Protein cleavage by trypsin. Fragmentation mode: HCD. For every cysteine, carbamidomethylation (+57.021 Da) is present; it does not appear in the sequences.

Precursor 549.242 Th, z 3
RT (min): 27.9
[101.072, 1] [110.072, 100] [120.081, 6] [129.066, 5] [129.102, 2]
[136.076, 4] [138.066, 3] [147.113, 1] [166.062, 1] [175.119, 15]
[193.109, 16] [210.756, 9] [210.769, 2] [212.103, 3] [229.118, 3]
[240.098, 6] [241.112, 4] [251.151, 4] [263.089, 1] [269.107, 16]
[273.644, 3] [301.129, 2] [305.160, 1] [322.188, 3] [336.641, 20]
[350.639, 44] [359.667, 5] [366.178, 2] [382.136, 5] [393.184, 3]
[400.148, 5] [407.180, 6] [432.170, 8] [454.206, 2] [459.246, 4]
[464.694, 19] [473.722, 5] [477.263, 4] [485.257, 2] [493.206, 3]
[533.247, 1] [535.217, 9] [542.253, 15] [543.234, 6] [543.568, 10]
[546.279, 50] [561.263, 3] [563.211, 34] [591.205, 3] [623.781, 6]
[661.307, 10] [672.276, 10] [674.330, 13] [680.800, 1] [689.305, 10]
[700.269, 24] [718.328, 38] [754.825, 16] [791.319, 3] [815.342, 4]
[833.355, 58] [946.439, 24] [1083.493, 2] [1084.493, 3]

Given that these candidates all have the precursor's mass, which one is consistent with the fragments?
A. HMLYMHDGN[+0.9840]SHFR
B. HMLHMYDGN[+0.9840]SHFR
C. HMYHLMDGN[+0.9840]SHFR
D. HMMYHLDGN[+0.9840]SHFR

D, i.e. HMMYHLDGN[+0.9840]SHFR. b and y ions matched to peaks: 15 for A, 15 for B, 16 for C and 24 for D.

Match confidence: 99%
Peaks accounted for: 175.119 y_1, 322.188 y_2, 459.246 y_3, 546.279 y_4, 273.644 y_4^2, 661.307 y_5, 718.328 y_6, 359.667 y_6^2, 833.355 y_7, 946.439 y_8, 473.722 y_8^2, 1083.493 y_9, 542.253 y_9^2, 623.781 y_10^2, 689.305 y_11^2, 754.825 y_12^2, 269.107 b_2, 400.148 b_3, 563.211 b_4, 700.269 b_5, 350.639 b_5^2, 407.180 b_6^2, 464.694 b_7^2, 493.206 b_8^2, 305.160 y_2-NH3, 815.342 y_7-H2O, 533.247 y_9-H2O^2, 382.136 b_3-H2O, 241.112 a_2, 535.217 a_4, 672.276 a_5, 543.234 parent-H2O^3, 543.568 parent-NH3^3, 229.118 int. LD, 251.151 int. HL, 263.089 int. MM, 301.129 int. YH, 366.178 int. HLD, 432.170 int. MYH, 110.072 H immonium, 120.081 F immonium, 136.076 Y immonium